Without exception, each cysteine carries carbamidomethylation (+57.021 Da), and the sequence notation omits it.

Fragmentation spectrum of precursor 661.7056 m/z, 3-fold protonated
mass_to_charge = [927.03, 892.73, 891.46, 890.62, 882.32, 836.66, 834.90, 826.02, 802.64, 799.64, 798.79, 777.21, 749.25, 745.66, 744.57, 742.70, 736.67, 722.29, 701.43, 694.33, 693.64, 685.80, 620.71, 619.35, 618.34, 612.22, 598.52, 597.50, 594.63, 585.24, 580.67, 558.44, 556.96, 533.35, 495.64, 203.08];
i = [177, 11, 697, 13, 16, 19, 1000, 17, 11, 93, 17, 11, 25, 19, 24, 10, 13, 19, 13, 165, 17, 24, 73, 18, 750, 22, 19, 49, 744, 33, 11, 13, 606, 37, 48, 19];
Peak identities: b16++ (834.90); b18+++ (618.34); b17+++ (594.63); b17++ (891.46); b16+++ (556.96); b13++ (694.33); b12++ (620.71); y6 (597.50); b14+++ (495.64); b15+++ (533.35); b5 (585.24); y7 (744.57); y6 M+1 (598.52)
Shortlist:
  DNARKASATNPLFPLAIAL (90%)
Formula: C89H147N25O26 | Theoretical neutral mass: 1982.0949 Da | Explained intensity: 87% | Backbone bonds with an ion: 8 of 18 | Organism: Schizosaccharomyces pombe | Measured neutral mass: 1982.095 Da | Order not shown by the fragments: D1-K5, A6-L12

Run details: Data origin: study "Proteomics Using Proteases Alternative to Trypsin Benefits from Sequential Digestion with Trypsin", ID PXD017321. The analysed material came from Schizosaccharomyces pombe OY26. Conditions of this sample: strain: oy26; material: whole cell lysate; extract: in-gel digest with AspN. Proteolysis was carried out with Asp-N. The instrument in this experiment was LTQ Orbitrap Elite; ions were fragmented by CID. Expect fragment mass errors of up to 0.5 m/z.